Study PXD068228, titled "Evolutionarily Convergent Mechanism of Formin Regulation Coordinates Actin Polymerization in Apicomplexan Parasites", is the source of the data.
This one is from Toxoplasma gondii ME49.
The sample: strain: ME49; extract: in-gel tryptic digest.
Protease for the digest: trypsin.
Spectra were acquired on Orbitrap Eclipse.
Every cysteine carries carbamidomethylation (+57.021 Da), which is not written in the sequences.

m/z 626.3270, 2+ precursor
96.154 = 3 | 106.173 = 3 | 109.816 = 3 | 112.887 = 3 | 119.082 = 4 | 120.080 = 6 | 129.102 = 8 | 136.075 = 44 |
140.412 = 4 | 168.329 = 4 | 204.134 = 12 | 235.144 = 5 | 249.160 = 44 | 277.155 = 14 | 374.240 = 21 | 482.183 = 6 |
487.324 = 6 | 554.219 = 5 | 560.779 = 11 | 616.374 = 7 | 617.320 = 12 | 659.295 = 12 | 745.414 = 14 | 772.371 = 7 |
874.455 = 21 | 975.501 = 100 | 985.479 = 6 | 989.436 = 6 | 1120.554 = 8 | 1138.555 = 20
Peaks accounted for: y2 +GK at 204.13, y4 +GI at 374.24, y5 +L at 487.32, y6 +E at 616.37, y7 +E at 745.41, y8 +E at 874.46, y9 +T at 975.50, y10 +Y at 1138.56, b2 +IY at 277.16, y1-H2O at 129.10, y10-H2O at 1120.55, y10-H2O++ at 560.78, a2 at 249.16, precursor-H2O++ at 617.32, immonium Y at 136.08
Match: IYTEEELGIGK (confidence 99%)
PTMs: none; Molecular formula: C56H90N12O20; Calculated monoisotopic mass: 1250.6394 Da; Precursor mass error: +0.0 ppm; Cleavages seen: 8 of 10; Species: Toxoplasma gondii